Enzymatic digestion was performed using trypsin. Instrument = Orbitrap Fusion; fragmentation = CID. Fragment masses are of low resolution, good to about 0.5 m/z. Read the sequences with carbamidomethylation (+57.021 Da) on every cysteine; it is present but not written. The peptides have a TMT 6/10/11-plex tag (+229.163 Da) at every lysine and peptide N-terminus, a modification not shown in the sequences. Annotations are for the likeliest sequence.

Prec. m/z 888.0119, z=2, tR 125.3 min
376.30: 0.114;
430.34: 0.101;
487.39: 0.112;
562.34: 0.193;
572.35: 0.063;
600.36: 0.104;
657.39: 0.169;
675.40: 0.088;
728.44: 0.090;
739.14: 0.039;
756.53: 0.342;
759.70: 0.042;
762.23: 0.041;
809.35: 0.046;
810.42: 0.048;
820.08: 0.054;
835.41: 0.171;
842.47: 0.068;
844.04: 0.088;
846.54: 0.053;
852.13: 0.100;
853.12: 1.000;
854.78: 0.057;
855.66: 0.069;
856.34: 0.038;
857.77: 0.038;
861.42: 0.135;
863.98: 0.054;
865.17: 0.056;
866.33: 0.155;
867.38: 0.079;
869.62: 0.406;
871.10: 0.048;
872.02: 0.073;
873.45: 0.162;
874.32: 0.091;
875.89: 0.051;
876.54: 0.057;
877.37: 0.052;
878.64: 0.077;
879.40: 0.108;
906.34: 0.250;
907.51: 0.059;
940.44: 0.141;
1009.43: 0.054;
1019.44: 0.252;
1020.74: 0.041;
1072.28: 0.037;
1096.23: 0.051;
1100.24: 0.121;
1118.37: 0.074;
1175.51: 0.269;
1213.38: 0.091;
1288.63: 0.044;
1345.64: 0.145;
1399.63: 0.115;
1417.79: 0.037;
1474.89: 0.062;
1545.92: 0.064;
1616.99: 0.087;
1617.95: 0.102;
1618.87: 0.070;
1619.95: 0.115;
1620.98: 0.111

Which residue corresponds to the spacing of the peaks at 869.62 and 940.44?
The separation is 70.82, consistent with alanine (A) at residue mass 71.04.

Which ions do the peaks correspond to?
376.30 is y(1)+, 562.34 is y(3)+, 675.40 is y(4)+, 835.41 is y(5)+, 906.34 is y(6)+, 1019.44 is y(7)+, 1175.51 is y(9)+, 1288.63 is y(10)+, 1345.64 is y(11)+, 1474.89 is y(12)+, 430.34 is b(2)+, 487.39 is b(3)+, 600.36 is b(4)+, 657.39 is b(5)+, 756.53 is b(6)+, 869.62 is b(7)+, 940.44 is b(8)+, 1399.63 is b(12)+, 572.35 is a(4)+, 728.44 is a(6)+, 907.51 is y(6)+ iso1

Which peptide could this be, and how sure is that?
AEGLGVIACIGEK
Conf.: 99%

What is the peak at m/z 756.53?
m/z 756.53: b(6)+, the first 6 residues (AEGLGV), charge 1+.

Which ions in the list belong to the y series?
y1, y3, y4, y5, y6, y7, y9, y10, y11 and y12.

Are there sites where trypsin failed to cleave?
Count: 0.